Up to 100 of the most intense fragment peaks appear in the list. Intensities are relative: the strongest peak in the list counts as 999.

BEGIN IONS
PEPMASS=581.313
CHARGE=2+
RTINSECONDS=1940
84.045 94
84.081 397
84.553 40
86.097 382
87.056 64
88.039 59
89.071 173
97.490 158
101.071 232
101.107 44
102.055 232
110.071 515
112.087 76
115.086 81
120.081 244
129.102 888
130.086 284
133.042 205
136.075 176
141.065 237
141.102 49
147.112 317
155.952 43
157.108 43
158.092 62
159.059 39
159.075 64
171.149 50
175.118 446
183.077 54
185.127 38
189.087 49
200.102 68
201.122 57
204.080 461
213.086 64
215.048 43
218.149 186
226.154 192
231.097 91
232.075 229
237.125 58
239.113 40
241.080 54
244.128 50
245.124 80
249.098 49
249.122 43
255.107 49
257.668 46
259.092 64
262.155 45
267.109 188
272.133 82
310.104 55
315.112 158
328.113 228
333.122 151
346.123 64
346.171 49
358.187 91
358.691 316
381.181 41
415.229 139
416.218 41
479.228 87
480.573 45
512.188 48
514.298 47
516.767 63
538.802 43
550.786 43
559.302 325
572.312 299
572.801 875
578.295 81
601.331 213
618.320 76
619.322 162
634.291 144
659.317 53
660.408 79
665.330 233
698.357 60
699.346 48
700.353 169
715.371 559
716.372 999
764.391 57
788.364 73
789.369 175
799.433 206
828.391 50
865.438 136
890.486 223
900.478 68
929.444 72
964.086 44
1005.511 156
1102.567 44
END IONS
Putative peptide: RDTEVVVTSR - 99%
Monoisotopic mass: 1160.6149 Da; Backbone bonds with an ion: 7 of 9; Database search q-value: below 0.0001; Species: Mus musculus; Order not fixed by the main ion series: T3-E4
Peak identities: precursor-NH3++ (572.801), y1 (175.118), precursor-H2O++ (572.312), immonium E (102.055), y8 (890.486), b7 (799.433), b6 (700.353), y9 (1005.511), immonium E-H2O (84.045), b2 (272.133), y2-NH3 (245.124), y6 (660.408), immonium R-NH3 (112.087), b8 (900.478), y1-NH3 (158.092), immonium D (88.039), b2-NH3 (255.107), y3-NH3 (346.171), y2 (262.155), y1-H2O (157.108)

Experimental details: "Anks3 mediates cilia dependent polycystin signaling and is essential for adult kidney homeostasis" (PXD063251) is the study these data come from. Biological source: Mus musculus. Sample conditions: strain: Pkd1 flox/flox; Pax8rtTA; TetOCre; material: primary kidney cell culture; extract: anti-Anks3 immunoprecipitate, 75 kDa gel band. Digestion: trypsin. MS instrument: Q Exactive Plus.